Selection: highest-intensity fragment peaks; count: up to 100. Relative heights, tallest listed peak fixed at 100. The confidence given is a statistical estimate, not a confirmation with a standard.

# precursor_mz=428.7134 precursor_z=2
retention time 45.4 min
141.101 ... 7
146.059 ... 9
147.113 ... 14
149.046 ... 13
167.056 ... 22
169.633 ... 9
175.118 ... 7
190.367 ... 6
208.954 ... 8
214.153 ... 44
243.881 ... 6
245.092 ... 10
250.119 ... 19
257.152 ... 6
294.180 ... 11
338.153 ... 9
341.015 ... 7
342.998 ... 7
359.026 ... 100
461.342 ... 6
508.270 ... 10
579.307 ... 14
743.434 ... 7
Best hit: NYADVFK
Reliability: 99%
Could also be: none
Modified residues: none | Elemental formula: C40H57N9O12 | Calculated mass: 855.4127 Da | Precursor error: -0.5 ppm | Bonds covered: 4 of 6 | Protein's organism: Mycobacterium tuberculosis | Order not fixed by the main ion series: N1-Y2, D4-V5
Identified fragments: 250.119 a(2), 579.307 y(5), 147.113 y(1), 294.180 y(2), 508.270 y(4)

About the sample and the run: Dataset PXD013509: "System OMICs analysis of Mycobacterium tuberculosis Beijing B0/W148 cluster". Origin (species): Mycobacterium tuberculosis. Digestion of the proteins employed trypsin. Instrument of acquisition: Q Exactive.